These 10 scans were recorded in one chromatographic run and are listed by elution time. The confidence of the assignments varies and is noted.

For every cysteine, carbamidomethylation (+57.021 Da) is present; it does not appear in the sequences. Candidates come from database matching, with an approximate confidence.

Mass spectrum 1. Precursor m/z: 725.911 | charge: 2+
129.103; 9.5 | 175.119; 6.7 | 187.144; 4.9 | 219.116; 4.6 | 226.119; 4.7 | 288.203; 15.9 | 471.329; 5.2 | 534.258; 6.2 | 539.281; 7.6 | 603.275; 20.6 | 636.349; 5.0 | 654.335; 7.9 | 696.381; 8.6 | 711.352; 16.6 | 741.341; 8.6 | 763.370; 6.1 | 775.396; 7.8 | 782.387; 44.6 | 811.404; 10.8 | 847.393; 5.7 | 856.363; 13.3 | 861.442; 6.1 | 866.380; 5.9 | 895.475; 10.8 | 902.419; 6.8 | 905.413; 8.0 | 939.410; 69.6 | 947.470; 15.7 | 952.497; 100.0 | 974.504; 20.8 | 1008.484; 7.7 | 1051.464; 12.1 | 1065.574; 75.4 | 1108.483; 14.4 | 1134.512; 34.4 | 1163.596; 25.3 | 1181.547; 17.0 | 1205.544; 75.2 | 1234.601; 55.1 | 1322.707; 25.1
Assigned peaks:
y1: 175.12
y2: 288.20
y5: 654.34
y6: 711.35
y7: 782.39
y8: 895.48
y9: 952.50
y10: 1065.57
y13: 1322.71
Suggested sequence: KSGLLGIAGHNDLR
Conf.: 99%
Residues whose order the peaks leave open: S2-L4, H10-D12

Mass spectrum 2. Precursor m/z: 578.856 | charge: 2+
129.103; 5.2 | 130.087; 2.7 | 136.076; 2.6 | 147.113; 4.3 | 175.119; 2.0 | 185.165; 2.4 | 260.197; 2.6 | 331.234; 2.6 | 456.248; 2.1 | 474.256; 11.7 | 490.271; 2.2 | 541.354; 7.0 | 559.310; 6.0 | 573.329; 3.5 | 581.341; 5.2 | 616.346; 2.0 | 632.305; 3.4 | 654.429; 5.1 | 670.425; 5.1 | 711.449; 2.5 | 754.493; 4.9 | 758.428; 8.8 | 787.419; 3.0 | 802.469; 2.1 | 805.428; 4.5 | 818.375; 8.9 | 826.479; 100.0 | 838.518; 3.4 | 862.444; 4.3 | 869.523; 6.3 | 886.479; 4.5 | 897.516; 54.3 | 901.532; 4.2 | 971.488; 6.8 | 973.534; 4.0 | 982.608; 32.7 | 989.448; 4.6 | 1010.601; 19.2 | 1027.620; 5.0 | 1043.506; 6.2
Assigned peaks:
y1: 147.11
y2: 260.20
y3: 331.23
y8: 802.47
y9: 901.53
b6: 654.43
b7: 711.45
b8: 826.48
b9: 897.52
b10: 1010.60
y1-H2O: 129.10
y1-NH3: 130.09
a9: 869.52
a10: 982.61
Suggested sequence: VRVSVLGDALK
Conf.: 99%
Residues whose order the peaks leave open: V1-R2, S4-L6

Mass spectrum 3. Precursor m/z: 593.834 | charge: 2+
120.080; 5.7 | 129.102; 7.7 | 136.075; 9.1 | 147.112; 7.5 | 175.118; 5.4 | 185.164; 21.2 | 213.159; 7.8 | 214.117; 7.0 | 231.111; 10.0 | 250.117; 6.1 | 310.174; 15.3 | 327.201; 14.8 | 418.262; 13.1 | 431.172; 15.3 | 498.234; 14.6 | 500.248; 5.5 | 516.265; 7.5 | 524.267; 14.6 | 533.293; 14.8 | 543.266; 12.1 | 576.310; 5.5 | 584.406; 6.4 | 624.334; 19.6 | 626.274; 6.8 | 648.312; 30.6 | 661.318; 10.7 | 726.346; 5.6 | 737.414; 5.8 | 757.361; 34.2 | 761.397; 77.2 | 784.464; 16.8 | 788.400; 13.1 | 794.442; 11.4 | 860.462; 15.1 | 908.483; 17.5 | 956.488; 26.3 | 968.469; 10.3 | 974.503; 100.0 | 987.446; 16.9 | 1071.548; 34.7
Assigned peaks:
y1: 147.11
y4: 418.26
y5: 533.29
y6: 648.31
y7: 761.40
y8: 860.46
y9: 974.50
b2: 213.16
b3: 327.20
y1-H2O: 129.10
y5-NH3: 516.27
y9-H2O: 956.49
b3-NH3: 310.17
a2: 185.16
int. VN: 214.12
int. LDDS: 431.17
Suggested sequence: IVNVLDDSLAK
Conf.: 99%
Residues whose order the peaks leave open: I1-V2, S8-A10

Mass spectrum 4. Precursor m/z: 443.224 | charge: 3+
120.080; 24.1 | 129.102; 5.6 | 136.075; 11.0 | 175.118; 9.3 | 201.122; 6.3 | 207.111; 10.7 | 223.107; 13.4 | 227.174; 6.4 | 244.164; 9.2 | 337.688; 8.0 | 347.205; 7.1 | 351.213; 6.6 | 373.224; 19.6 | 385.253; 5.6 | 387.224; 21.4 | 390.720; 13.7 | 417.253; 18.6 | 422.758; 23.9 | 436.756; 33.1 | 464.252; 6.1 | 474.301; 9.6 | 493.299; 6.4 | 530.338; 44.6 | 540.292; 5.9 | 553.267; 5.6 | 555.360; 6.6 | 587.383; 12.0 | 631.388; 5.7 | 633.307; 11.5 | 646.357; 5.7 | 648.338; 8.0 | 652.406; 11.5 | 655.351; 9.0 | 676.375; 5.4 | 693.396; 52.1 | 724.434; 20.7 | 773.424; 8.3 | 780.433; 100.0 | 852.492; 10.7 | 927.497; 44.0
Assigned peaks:
y1: 175.12
y3: 417.25
y4: 530.34
y5: 693.40
y5²⁺: 347.21
y6: 780.43
y6²⁺: 390.72
y7: 927.50
y7²⁺: 464.25
y5-NH3: 676.38
imm. F: 120.08
imm. Y: 136.08
Suggested sequence: DGDLFSYINKR
Conf.: 99%
Residues whose order the peaks leave open: D1-L4, N9-K10

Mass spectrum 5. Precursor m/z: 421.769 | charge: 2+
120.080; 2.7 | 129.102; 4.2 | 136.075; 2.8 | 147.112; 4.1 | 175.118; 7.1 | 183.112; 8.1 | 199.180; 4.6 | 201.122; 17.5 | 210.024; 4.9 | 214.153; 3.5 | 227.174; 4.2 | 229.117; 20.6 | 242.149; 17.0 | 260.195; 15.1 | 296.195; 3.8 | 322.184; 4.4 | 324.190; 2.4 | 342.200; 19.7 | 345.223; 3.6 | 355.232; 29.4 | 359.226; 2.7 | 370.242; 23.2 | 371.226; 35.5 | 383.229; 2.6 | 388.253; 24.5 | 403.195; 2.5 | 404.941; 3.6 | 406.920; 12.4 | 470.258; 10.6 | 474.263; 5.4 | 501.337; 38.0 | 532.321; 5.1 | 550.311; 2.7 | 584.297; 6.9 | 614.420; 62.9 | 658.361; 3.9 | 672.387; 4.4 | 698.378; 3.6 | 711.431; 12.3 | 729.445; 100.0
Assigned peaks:
y1: 147.11
y2: 260.20
y3: 388.25
y4: 501.34
y5: 614.42
y6: 729.45
b2: 229.12
b3: 342.20
y1-H2O: 129.10
y3-H2O: 370.24
y3-NH3: 371.23
y6-H2O: 711.43
b3-H2O: 324.19
a2: 201.12
int. LI-CO: 199.18
int. IQ-CO: 214.15
int. LI: 227.17
int. IQ: 242.15
int. LIQ: 355.23
int. DLIQ: 470.26
Suggested sequence: LDLIQLK
Conf.: 99%
Residues whose order the peaks leave open: none

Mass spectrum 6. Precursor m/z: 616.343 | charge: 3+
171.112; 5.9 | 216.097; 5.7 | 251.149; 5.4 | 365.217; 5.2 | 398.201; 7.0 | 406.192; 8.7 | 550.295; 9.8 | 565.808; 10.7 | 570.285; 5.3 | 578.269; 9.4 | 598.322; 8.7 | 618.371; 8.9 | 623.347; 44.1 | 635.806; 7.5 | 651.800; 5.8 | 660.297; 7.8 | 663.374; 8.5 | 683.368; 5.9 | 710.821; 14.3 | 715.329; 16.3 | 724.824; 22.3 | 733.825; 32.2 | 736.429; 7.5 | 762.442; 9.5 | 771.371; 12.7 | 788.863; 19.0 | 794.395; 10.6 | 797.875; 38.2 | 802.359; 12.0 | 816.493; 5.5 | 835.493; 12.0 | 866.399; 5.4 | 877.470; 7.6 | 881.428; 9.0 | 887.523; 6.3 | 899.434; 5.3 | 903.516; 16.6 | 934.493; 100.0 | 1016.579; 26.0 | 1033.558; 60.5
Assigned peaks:
y5: 623.35
y6: 736.43
y7: 835.49
b6: 683.37
b8: 899.43
b7-H2O: 794.40
b8-H2O: 881.43
Suggested sequence: QIQELAESIVLPIEHK
Conf.: 90%
Residues whose order the peaks leave open: Q1-A6, E7-S8, P12-K16

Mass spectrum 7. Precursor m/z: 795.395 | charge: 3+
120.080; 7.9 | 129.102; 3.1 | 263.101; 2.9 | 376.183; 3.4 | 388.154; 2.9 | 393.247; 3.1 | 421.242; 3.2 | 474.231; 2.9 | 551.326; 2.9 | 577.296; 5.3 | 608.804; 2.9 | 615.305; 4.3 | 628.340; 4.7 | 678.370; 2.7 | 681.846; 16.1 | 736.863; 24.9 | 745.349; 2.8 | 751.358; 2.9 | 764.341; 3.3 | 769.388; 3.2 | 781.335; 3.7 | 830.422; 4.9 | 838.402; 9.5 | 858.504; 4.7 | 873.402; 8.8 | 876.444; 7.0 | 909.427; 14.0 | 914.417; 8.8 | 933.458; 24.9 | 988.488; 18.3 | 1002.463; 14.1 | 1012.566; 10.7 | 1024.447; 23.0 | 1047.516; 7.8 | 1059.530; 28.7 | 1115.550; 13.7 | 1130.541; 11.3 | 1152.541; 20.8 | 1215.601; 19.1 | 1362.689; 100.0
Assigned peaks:
y6: 678.37
y7: 838.40
y8: 909.43
y9: 1024.45
y10: 1152.54
y12: 1362.69
y12²⁺: 681.85
y16²⁺: 933.46
b7: 781.34
y1-H2O: 129.10
y13-H2O²⁺: 736.86
b4-H2O: 388.15
b11-NH3: 1215.60
int. DF: 263.10
int. IDF: 376.18
imm. F: 120.08
Suggested sequence: FGSNIDFLQPLKDACTSELTK
Conf.: 90%
Residues whose order the peaks leave open: F1-I5, D6-F7, L8-Q9, P10-L11, T16-K21

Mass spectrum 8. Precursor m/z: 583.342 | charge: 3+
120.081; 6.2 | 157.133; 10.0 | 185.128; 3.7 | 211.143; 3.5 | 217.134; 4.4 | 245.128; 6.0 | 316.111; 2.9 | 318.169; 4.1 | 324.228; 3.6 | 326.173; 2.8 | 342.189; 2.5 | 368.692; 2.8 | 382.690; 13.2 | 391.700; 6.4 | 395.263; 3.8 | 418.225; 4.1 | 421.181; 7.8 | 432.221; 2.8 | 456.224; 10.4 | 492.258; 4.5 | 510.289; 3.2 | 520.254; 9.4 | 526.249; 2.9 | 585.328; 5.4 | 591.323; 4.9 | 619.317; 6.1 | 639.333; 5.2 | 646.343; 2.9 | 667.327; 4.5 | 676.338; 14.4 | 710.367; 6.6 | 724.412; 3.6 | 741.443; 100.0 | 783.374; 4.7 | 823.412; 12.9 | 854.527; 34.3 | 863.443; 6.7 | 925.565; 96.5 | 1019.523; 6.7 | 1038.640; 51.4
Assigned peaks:
y6: 741.44
y7: 854.53
y8: 925.57
y9: 1038.64
b2: 185.13
b7: 710.37
y6-NH3: 724.41
a2: 157.13
int. PL: 211.14
int. AED: 316.11
int. PLL: 324.23
int. DPL: 326.17
int. PLLA: 395.26
Suggested sequence: AIAEDPLLALPMLKPR
Conf.: 90%
Residues whose order the peaks leave open: A1-I2, A3-L7, P11-R16

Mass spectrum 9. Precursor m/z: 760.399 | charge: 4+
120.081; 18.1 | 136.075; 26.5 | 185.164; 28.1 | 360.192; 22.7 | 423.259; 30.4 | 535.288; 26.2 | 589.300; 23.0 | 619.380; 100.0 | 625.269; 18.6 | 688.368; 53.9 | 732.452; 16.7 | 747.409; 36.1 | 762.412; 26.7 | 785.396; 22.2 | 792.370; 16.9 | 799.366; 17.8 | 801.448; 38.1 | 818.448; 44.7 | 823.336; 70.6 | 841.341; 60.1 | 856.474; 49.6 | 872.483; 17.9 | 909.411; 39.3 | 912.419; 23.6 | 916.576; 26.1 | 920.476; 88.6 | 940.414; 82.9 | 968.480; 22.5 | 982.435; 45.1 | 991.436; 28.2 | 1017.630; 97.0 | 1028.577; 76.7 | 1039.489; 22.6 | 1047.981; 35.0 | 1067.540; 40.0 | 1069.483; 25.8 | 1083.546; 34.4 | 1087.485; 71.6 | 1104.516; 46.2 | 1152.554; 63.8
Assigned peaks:
y3: 423.26
y5: 619.38
y6: 732.45
y8: 916.58
y9: 1017.63
b11: 1152.55
a2: 185.16
int. PVY: 360.19
int. PFGHGE: 625.27
imm. F: 120.08
imm. Y: 136.08
Suggested sequence: VLPFGHGEESVFVANDWHTALLPVYLK
Conf.: 60%
Other candidates: anything else (confidence 40%)

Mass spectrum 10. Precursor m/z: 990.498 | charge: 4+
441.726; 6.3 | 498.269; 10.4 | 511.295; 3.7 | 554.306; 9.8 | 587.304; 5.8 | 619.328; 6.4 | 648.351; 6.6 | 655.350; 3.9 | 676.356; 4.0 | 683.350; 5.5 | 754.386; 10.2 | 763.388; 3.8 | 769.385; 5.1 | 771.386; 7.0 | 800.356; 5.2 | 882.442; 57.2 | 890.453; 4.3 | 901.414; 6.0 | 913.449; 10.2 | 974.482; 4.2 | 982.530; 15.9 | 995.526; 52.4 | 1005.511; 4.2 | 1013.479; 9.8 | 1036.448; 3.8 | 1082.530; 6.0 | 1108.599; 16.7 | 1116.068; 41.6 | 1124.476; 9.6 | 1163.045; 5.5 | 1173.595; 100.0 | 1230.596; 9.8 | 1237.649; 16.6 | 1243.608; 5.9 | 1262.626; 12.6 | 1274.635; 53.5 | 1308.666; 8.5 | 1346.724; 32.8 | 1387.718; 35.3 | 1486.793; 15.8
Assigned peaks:
y4: 511.30
y5: 648.35
y8: 1005.51
y10: 1173.60
y10²⁺: 587.30
y11: 1274.64
y12: 1387.72
y13: 1486.79
b5: 554.31
b6: 683.35
b7: 754.39
b8: 882.44
b8²⁺: 441.73
b9: 995.53
b9²⁺: 498.27
b10: 1108.60
b11: 1237.65
b11²⁺: 619.33
a6: 655.35
Suggested sequence: IGHFVEAQILEALDVDYVDESEVLTPADEIHHINK
Conf.: 90%
Residues whose order the peaks leave open: I1-V5, A12-E22, P26-A27, D28-I30, H32-K35

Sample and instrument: Derived from Polytomella sp. SAG 198.80. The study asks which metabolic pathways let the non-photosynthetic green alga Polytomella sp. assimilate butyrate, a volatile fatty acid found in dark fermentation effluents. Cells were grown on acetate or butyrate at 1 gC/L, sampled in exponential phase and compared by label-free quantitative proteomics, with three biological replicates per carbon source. Conditions of this sample: strain: SAG 198.80; material: cells; medium: HAP medium with acetate (1 gC/L); time: exponential growth phase. The peptides come from proteins digested with trypsin. Analysis was carried out on Q Exactive HF.